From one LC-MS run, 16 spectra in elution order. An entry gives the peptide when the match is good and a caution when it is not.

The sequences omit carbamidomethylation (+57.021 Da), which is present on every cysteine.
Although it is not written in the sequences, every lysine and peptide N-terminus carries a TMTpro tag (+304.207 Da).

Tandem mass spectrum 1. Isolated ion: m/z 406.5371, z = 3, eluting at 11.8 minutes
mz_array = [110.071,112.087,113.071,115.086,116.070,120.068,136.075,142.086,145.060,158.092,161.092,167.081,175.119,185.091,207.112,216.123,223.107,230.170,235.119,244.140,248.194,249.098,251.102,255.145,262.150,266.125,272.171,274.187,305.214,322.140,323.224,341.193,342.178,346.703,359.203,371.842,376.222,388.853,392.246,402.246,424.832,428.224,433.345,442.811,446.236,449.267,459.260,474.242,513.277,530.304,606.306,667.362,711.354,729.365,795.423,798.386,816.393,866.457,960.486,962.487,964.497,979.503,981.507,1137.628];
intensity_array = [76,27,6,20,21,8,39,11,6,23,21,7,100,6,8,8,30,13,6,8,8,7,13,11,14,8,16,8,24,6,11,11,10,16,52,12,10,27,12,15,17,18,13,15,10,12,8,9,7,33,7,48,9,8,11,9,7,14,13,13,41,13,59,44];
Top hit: SGSRS(+79.97)PSR
Confidence: 85%
Alternatives: SGS(+79.97)RSPSR (prob. 10%)
These differ only in where the modification sits.
Molecular formula: C39[13C]7H82N15[15N]2O19P; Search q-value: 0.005; Taxon: Mus musculus
Annotation (first sequence):
m/z 175.119: y1
m/z 262.150: y2
m/z 359.203: y3
m/z 392.246: b1
m/z 449.267: b2
m/z 346.703: b4(2+)
m/z 158.092: y1-NH3
m/z 244.140: y2-H2O
m/z 341.193: y3-H2O
m/z 342.178: y3-NH3
m/z 428.224: y4-H3PO4
m/z 112.087: R-NH3 immonium
m/z 305.214: whole tag

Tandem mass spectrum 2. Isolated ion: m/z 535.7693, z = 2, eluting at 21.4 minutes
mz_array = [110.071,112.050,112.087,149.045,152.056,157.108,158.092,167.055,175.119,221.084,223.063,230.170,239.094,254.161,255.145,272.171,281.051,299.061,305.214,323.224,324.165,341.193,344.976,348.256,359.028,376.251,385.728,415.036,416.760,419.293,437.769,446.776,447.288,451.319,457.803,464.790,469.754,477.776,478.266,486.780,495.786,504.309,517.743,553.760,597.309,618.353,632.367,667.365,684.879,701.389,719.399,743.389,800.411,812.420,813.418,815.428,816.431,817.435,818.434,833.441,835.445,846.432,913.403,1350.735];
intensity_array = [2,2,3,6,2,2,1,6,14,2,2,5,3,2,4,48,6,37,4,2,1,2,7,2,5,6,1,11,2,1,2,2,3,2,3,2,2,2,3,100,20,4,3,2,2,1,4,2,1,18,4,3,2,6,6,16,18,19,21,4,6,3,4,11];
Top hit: AQGS(+79.97)APR
Confidence: 25%
Alternatives: AQGAS(+79.97)PR (prob. 15%)
The peaks leave doubt about the order of one residue pair.
Annotation (first sequence):
m/z 175.119: y1
m/z 272.171: y2
m/z 376.251: b1
m/z 504.309: b2
m/z 157.108: y1-H2O
m/z 158.092: y1-NH3
m/z 254.161: y2-H2O
m/z 255.145: y2-NH3
m/z 597.309: y6-H3PO4
m/z 701.389: b5-H3PO4
m/z 348.256: a1
m/z 486.780: precursor-H3PO4(2+)
m/z 112.087: R-NH3 immonium
m/z 305.214: whole tag

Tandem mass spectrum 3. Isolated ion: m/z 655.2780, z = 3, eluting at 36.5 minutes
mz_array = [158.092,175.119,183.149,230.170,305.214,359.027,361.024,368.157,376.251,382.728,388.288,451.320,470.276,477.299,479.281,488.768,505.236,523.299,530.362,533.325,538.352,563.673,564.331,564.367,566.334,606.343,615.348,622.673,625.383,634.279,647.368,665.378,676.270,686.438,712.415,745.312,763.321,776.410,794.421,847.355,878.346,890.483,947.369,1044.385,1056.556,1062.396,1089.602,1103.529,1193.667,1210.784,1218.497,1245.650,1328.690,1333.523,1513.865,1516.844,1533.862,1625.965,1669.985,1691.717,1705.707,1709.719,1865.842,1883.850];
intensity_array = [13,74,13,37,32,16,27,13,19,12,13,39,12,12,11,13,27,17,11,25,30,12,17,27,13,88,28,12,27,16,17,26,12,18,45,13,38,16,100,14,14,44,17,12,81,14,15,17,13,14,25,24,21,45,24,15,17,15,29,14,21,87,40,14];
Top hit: no confident match

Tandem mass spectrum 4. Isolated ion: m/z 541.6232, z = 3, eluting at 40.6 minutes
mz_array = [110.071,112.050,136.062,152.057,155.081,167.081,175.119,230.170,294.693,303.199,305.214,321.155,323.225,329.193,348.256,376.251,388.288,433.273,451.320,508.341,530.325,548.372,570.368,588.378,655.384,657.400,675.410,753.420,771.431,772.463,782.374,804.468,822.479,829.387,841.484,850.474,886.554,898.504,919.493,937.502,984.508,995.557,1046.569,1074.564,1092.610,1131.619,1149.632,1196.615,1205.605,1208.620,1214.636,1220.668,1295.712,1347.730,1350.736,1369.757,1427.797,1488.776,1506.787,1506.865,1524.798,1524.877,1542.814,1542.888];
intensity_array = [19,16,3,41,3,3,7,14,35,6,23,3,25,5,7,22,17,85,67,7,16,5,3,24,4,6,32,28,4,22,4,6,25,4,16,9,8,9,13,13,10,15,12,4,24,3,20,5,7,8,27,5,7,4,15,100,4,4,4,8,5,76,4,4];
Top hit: AGPPGS(+79.97)PSHK
Confidence: 99%
Molecular formula: C56[13C]14H114N15[15N]4O22P; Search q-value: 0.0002
Annotation:
m/z 451.320: y1
m/z 588.378: y2
m/z 294.693: y2(2+)
m/z 675.410: y3
m/z 772.463: y4
m/z 376.251: b1
m/z 433.273: b2
m/z 530.325: b3
m/z 570.368: y2-H2O
m/z 657.400: y3-H2O
m/z 841.484: y5-H3PO4
m/z 898.504: y6-H3PO4
m/z 995.557: y7-H3PO4
m/z 1092.610: y8-H3PO4
m/z 1149.632: y9-H3PO4
m/z 753.420: b6-H3PO4
m/z 850.474: b7-H3PO4
m/z 937.502: b8-H3PO4
m/z 1074.564: b9-H3PO4
m/z 348.256: a1
m/z 155.081: int GP
m/z 110.071: H immonium
m/z 305.214: whole tag

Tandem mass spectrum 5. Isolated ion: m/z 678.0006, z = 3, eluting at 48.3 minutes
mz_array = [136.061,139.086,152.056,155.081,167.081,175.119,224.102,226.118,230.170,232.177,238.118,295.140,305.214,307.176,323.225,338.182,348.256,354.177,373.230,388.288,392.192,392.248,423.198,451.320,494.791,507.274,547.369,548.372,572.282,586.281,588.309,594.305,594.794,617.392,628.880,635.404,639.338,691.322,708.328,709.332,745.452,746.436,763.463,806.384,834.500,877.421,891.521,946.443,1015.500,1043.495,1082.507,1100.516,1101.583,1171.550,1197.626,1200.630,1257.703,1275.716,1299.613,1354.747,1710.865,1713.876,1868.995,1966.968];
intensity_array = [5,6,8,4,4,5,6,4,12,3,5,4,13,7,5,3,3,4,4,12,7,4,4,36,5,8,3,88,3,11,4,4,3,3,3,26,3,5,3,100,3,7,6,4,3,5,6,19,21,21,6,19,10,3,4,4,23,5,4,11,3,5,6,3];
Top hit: MPIY(+79.97)GT(+79.97)AQPSAK
Confidence: 40%
Annotation:
m/z 451.320: y1
m/z 834.500: y5
m/z 572.282: y8(2+)
m/z 946.443: b5
m/z 494.791: y7-H3PO4(2+)
m/z 1100.516: b7-H3PO4
m/z 305.214: whole tag

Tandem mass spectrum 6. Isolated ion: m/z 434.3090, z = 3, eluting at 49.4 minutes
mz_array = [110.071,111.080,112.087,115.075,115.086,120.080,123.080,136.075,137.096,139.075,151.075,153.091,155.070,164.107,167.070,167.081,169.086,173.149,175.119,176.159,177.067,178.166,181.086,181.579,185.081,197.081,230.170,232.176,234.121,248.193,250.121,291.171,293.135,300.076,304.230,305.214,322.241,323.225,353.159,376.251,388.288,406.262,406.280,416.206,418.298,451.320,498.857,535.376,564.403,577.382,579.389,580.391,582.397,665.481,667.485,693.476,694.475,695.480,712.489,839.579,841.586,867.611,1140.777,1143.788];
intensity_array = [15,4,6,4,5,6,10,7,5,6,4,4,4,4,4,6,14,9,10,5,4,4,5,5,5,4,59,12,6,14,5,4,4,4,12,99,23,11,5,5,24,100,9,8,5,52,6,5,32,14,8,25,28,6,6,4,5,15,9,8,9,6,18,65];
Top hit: unidentified

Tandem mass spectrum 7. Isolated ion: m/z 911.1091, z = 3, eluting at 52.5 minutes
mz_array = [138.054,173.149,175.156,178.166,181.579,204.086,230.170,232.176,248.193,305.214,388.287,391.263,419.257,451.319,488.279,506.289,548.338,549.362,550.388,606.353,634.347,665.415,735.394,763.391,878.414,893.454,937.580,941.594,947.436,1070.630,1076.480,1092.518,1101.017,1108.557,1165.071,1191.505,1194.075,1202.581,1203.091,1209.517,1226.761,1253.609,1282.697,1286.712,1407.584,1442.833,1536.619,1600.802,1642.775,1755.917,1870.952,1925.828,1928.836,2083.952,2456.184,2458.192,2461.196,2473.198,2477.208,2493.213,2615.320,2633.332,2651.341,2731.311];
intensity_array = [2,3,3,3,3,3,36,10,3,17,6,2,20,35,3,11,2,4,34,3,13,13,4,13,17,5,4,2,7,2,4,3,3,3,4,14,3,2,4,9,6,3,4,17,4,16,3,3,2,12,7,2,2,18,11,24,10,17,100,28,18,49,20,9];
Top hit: NSQEDS(+79.97)EDSEEKDVK
Confidence: 98%
Molecular formula: C91[13C]21H183N22[15N]6O47P; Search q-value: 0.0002; Taxon: Mus musculus
Annotation:
m/z 451.319: y1
m/z 550.388: y2
m/z 665.415: y3
m/z 549.362: y4(2+)
m/z 1226.761: y5
m/z 1442.833: y7
m/z 419.257: b1
m/z 506.289: b2
m/z 634.347: b3
m/z 763.391: b4
m/z 878.414: b5
m/z 1755.917: y10-H3PO4
m/z 1870.952: y11-H3PO4
m/z 488.279: b2-H2O
m/z 947.436: b6-H3PO4
m/z 1076.480: b7-H3PO4
m/z 1191.505: b8-H3PO4
m/z 1407.584: b10-H3PO4
m/z 1536.619: b11-H3PO4
m/z 2083.952: b13-H3PO4
m/z 391.263: a1
m/z 606.353: a3
m/z 735.394: a4
m/z 2731.311: precursor
m/z 305.214: whole tag

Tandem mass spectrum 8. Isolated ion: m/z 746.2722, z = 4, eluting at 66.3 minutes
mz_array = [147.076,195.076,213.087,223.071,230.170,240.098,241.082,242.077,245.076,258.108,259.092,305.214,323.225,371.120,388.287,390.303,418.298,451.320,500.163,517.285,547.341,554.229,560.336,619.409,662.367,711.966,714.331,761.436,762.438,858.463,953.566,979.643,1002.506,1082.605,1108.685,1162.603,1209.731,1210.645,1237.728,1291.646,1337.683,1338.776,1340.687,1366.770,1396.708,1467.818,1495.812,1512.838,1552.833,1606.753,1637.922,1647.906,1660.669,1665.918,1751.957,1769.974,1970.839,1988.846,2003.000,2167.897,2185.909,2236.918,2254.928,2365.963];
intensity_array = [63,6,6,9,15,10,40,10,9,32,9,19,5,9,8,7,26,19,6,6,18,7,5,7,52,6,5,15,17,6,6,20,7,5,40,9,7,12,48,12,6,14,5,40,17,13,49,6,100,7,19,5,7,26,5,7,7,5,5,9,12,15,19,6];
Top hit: none found

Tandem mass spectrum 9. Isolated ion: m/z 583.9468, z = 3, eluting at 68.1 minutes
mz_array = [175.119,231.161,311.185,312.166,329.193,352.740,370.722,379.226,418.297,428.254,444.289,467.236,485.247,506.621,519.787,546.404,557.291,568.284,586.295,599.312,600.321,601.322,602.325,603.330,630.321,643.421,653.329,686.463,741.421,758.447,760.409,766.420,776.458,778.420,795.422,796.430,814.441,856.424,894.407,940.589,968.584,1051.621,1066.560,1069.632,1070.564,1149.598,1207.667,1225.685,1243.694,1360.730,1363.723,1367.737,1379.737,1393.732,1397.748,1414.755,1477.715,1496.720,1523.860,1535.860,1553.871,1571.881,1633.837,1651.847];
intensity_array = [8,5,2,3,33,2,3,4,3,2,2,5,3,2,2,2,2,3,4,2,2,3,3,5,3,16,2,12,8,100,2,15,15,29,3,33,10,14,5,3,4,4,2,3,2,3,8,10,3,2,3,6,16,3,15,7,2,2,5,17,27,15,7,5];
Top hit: RIS(+79.97)DPLTSS(+79.97)PGR
Confidence: 85%
Alternatives: RIS(+79.97)DPLTS(+79.97)SPGR (prob. 10%)
These differ only in where the modification sits.
Molecular formula: C61[13C]7H119N19[15N]2O28P2; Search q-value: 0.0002; Taxon: Mus musculus
Annotation (first sequence):
m/z 175.119: y1
m/z 329.193: y3
m/z 894.407: y8
m/z 231.161: b1(2+)
m/z 856.424: b4
m/z 1066.560: b6
m/z 312.166: y3-NH3
m/z 485.247: y5-H3PO4
m/z 586.295: y6-H3PO4
m/z 796.430: y8-H3PO4
m/z 643.421: b3-H3PO4
m/z 758.447: b4-H3PO4
m/z 428.254: b5-H3PO4(2+)
m/z 968.584: b6-H3PO4
m/z 1069.632: b7-H3PO4
m/z 1149.598: b7-H2O
m/z 546.404: a2

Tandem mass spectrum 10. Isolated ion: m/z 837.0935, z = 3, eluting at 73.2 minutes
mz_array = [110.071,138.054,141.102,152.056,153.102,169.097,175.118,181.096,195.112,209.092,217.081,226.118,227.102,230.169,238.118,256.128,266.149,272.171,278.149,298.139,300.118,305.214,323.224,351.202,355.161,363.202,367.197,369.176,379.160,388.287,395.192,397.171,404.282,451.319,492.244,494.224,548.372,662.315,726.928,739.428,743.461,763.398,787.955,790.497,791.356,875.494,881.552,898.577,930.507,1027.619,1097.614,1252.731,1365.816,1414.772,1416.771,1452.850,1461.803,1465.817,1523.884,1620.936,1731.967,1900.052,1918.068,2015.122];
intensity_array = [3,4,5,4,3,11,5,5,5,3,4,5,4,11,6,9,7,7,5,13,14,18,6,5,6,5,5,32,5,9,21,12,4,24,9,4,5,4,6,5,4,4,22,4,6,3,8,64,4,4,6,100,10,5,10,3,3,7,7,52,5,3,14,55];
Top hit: unidentified

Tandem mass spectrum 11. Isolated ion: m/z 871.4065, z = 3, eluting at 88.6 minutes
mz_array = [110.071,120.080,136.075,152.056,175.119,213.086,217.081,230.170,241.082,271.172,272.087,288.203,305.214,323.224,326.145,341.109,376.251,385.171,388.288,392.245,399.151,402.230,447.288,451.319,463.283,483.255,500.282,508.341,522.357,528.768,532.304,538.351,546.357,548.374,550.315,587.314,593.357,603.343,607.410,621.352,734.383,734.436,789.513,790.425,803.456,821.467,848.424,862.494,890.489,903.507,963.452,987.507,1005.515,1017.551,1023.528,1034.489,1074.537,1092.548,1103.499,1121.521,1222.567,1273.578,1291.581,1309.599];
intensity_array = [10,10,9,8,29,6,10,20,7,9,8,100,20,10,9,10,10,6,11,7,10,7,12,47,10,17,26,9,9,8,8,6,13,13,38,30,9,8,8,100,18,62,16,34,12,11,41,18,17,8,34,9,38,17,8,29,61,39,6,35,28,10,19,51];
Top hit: SASAISSDS(+79.97)ISTSADNFSPDLR
Confidence: 55%
Alternatives: SASAISS(+79.97)DSISTSADNFSPDLR (prob. 30%); SASAIS(+79.97)SDSISTSADNFSPDLR (prob. 5%)
These differ only in where the modification sits.
Taxon: Mus musculus
Annotation (first sequence):
m/z 175.119: y1
m/z 288.203: y2
m/z 500.282: y4
m/z 587.314: y5
m/z 734.383: y6
m/z 848.424: y7
m/z 963.452: y8
m/z 1034.489: y9
m/z 1121.521: y10
m/z 1222.567: y11
m/z 1309.599: y12
m/z 392.245: b1
m/z 463.283: b2
m/z 550.315: b3
m/z 621.352: b4
m/z 734.436: b5
m/z 821.467: b6
m/z 1023.528: b8
m/z 483.255: y4-NH3
m/z 1291.581: y12-H2O
m/z 532.304: b3-H2O
m/z 603.343: b4-H2O
m/z 803.456: b6-H2O
m/z 890.489: b7-H2O
m/z 1005.515: b8-H2O
m/z 1092.548: b9-H3PO4
m/z 593.357: a4
m/z 213.086: int PD
m/z 120.080: F immonium
m/z 305.214: whole tag

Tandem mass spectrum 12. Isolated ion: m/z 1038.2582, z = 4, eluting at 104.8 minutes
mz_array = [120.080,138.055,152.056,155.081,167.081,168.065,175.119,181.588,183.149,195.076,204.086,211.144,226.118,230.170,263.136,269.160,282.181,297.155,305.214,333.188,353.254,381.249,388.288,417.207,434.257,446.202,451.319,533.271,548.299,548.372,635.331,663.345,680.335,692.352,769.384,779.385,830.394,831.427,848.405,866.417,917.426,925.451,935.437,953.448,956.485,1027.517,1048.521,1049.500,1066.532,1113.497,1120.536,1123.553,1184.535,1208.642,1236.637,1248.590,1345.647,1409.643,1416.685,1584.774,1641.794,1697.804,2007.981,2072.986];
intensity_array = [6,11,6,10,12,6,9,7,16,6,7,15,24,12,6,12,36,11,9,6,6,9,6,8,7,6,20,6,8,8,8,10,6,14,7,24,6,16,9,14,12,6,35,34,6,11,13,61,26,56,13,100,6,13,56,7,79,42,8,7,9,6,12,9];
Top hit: ENSGSSSIGIPIAVPTPS(+79.97)PPTAGPAAPGAAPGSQYGTM(+15.99)TR
Confidence: 50%
Alternatives: ENSGSSSIGIPIAVPT(+79.97)PSPPTAGPAAPGAAPGSQYGTM(+15.99)TR (prob. 30%); ENSGSSSIGIPIAVPTPSPPT(+79.97)AGPAAPGAAPGSQYGTM(+15.99)TR (prob. 5%)
These differ only in where the modification sits.
Annotation (first sequence):
m/z 175.119: y1
m/z 1113.497: y10
m/z 1184.535: y11
m/z 1409.643: y14
m/z 434.257: b1
m/z 548.299: b2
m/z 635.331: b3
m/z 692.352: b4
m/z 779.385: b5
m/z 866.417: b6
m/z 953.448: b7
m/z 1066.532: b8
m/z 1123.553: b9
m/z 1236.637: b10
m/z 680.335: y6-CH4SO
m/z 1120.536: y11-CH4SO
m/z 1248.590: y13-CH4SO
m/z 1345.647: y14-CH4SO
m/z 1416.685: y15-CH4SO
m/z 1584.774: y17-CH4SO
m/z 1641.794: y18-CH4SO
m/z 2007.981: y22-CH4SO
m/z 848.405: b6-H2O
m/z 935.437: b7-H2O
m/z 1048.521: b8-H2O
m/z 1049.500: b8-NH3
m/z 925.451: a7
m/z 1208.642: a10
m/z 155.081: int GP
m/z 183.149: int IP-CO
m/z 211.144: int IP
m/z 226.118: int AGP
m/z 282.181: int PIA
m/z 297.155: int AGPA
m/z 381.249: int IGIP
m/z 305.214: whole tag

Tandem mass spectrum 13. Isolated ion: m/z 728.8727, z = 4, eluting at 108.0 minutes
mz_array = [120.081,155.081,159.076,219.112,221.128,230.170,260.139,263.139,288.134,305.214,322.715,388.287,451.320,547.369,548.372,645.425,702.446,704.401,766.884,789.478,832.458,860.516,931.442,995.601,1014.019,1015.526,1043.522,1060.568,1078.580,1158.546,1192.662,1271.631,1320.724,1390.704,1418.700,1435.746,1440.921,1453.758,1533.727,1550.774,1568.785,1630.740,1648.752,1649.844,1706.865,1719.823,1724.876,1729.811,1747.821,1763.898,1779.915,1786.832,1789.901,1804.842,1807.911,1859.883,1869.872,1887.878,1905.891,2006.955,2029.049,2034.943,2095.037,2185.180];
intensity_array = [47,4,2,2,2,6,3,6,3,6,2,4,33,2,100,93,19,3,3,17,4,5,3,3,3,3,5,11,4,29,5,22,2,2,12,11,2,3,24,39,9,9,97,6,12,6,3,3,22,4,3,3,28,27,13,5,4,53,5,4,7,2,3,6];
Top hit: SSRS(+79.97)QLDLFDDVGTFASGPPK
Confidence: 55%
Alternatives: SS(+79.97)RSQLDLFDDVGTFASGPPK (prob. 40%)
These differ only in where the modification sits.
Taxon: Mus musculus
Annotation (first sequence):
m/z 451.320: y1
m/z 548.372: y2
m/z 645.425: y3
m/z 702.446: y4
m/z 789.478: y5
m/z 860.516: y6
m/z 1043.522: b6
m/z 1158.546: b7
m/z 1271.631: b8
m/z 1418.700: b9
m/z 1533.727: b10
m/z 1648.752: b11
m/z 1747.821: b12
m/z 1804.842: b13
m/z 1905.891: b14
m/z 704.401: b4-H3PO4
m/z 832.458: b5-H3PO4
m/z 1060.568: b7-H3PO4
m/z 1320.724: b9-H3PO4
m/z 1435.746: b10-H3PO4
m/z 1550.774: b11-H3PO4
m/z 1630.740: b11-H2O
m/z 1649.844: b12-H3PO4
m/z 1729.811: b12-H2O
m/z 1706.865: b13-H3PO4
m/z 1786.832: b13-H2O
m/z 1807.911: b14-H3PO4
m/z 1887.878: b14-H2O
m/z 2034.943: b15-H2O
m/z 1015.526: a6
m/z 1390.704: a9
m/z 1719.823: a12
m/z 155.081: int GP
m/z 159.076: int GT
m/z 219.112: int FA
m/z 120.081: F immonium
m/z 305.214: whole tag

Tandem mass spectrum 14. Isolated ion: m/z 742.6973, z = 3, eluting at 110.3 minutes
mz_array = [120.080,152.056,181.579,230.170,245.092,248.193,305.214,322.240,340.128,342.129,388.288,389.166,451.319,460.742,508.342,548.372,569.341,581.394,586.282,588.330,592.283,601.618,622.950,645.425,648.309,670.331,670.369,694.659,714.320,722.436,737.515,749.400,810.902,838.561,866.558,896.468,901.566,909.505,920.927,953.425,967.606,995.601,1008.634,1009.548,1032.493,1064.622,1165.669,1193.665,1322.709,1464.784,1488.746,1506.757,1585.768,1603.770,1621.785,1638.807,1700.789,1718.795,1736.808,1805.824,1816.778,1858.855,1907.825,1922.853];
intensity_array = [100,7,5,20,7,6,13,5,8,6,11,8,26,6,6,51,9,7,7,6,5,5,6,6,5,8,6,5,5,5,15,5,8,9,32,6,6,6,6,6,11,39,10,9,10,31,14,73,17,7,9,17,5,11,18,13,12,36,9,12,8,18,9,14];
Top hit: no confident match

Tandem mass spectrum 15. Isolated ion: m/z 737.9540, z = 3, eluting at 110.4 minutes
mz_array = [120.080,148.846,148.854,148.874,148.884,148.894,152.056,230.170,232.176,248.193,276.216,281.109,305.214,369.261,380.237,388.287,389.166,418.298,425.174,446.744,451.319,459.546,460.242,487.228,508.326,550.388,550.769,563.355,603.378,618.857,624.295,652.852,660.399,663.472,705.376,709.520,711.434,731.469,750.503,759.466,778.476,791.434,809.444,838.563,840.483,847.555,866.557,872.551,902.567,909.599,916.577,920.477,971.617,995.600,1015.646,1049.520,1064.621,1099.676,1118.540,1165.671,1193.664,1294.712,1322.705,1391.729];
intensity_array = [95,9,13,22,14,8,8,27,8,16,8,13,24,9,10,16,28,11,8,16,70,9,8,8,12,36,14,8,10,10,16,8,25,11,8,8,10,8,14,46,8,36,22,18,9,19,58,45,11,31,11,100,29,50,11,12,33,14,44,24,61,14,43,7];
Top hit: unassigned

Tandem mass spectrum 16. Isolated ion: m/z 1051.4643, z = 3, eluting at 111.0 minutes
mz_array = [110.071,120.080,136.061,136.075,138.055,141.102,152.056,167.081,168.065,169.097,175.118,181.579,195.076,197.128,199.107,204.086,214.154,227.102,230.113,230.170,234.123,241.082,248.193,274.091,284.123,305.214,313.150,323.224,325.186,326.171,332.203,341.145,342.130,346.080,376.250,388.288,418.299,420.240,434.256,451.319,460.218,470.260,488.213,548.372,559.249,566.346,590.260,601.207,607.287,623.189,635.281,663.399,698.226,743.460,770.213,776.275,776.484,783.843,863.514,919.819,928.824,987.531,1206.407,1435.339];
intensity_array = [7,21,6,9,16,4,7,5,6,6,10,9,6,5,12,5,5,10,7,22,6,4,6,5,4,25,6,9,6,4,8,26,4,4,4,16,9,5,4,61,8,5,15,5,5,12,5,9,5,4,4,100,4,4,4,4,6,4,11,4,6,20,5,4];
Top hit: unassigned

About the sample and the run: The material is from Mus musculus. Sample details: material: chondrocytes; extract: phosphopeptide enriched (Fe-NTA); fraction: 11. The peptides result from digestion with trypsin. Measured on Orbitrap Fusion Lumos.